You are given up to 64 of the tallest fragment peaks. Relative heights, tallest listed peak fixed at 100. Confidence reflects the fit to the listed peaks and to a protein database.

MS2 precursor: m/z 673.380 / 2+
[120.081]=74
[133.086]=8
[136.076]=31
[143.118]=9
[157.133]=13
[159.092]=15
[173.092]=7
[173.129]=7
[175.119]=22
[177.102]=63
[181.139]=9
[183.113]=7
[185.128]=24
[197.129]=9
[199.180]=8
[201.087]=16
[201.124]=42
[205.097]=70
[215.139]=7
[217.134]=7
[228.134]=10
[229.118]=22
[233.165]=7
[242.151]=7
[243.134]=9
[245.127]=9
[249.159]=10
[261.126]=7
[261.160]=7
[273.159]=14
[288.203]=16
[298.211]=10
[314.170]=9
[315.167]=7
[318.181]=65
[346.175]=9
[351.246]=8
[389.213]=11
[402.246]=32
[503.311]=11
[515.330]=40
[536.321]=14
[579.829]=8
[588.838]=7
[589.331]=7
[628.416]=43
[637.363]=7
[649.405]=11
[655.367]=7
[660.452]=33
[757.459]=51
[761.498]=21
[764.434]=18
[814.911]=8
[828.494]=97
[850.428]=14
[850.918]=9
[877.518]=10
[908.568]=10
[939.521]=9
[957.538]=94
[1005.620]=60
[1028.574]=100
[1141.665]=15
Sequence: GFLAEAELLNLR
Posterior probability: 99%
PTMs: none
Chemical formula: C61H100N16O18
Calculated mass: 1344.7402 Da
Intensity explained: 63%
Observed mass: 1344.745 Da
Order not shown by the fragments: G1-F2
Assigned peaks: immonium F 120.081 | internal LA-CO 157.133 | internal AE-CO 173.092 | y1 175.119 | a2 177.102 | internal LA 185.128 | internal AE 201.087 | b2 205.097 | internal EL-CO 215.139 | internal LN 228.134 | internal FL-CO 233.165 | internal EL 243.134 | internal FL 261.160 | y2 288.203 | internal LAE 314.170 | b3 318.181 | y3 402.246 | y4 515.330 | y5 628.416 | y6 757.459 | y7 828.494 | y8-H2O 939.521 | y8 957.538 | y9 1028.574 | y10 1141.665

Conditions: Taxonomy: Homo sapiens. Sample conditions: material: cells; time: 2 h chase. Method used for fragmentation: HCD.